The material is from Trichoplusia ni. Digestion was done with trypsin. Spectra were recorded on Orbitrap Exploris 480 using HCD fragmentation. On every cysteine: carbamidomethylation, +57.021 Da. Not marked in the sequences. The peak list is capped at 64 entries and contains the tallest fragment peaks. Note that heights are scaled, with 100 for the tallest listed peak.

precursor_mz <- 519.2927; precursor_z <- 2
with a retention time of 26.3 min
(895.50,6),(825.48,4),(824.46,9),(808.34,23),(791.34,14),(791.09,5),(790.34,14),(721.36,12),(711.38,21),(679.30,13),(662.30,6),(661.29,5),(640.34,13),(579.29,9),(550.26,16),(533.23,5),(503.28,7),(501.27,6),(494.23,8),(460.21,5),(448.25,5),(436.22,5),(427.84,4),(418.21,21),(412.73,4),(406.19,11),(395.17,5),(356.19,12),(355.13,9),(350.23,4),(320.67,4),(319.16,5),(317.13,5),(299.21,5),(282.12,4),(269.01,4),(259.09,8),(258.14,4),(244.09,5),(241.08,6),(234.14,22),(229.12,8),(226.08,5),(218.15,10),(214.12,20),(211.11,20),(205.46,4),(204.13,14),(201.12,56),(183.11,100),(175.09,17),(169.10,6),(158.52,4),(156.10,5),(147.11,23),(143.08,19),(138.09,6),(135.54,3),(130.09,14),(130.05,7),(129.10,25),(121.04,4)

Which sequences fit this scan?
1. AAALAHADVAK	0.99

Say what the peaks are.
147.11 = y1+ +K, 218.15 = y2+ +A, 503.28 = y5+ +ADV, 640.34 = y6+ +H, 320.67 = y6++, 711.38 = y7+ +A, 356.19 = y7++, 824.46 = y8+ +L, 412.73 = y8++, 895.50 = y9+ +A, 448.25 = y9++, 143.08 = b2+ +AA, 214.12 = b3+ +A, 721.36 = b8+, 129.10 = y1-H2O+, 130.09 = y1-NH3+, 201.12 = y2-NH3+, 299.21 = y3-H2O+, 395.17 = int(AHAD)

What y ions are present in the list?
y1, y2, y5, y6, y7, y8 and y9.

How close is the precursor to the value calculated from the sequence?
The computed m/z is 519.2905; the error is therefore +4.1 ppm.

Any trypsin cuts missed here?
No missed cleavages.